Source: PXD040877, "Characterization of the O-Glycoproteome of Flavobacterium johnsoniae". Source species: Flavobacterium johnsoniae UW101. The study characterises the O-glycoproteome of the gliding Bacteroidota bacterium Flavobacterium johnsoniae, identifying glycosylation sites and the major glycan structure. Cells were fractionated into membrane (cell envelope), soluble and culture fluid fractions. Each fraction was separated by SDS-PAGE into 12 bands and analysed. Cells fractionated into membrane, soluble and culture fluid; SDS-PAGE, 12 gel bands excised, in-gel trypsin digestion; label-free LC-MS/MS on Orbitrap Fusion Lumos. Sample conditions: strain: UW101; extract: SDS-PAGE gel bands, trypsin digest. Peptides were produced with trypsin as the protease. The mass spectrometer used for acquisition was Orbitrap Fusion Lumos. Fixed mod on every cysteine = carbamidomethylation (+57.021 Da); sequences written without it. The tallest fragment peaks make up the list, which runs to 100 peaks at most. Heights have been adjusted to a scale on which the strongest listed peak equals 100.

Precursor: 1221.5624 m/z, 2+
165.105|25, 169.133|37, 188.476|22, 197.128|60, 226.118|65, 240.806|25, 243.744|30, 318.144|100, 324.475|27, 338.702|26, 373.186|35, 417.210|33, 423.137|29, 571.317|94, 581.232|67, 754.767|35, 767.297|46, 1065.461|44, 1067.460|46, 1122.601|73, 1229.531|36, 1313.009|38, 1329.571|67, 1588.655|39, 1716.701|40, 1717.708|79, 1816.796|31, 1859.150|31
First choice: VPIPGYVGASGDTYANLADM(+31.99)ENR
Probability correct: 35%
Not ruled out: none in contention
Assignments:
169.133 a2
197.128 b2
318.144 int. PGY
417.210 int. PGYV
581.232 y4
767.297 y6
1065.461 y9
1329.571 y11
1588.655 y14
1716.701 y16
1717.708 y16 iso1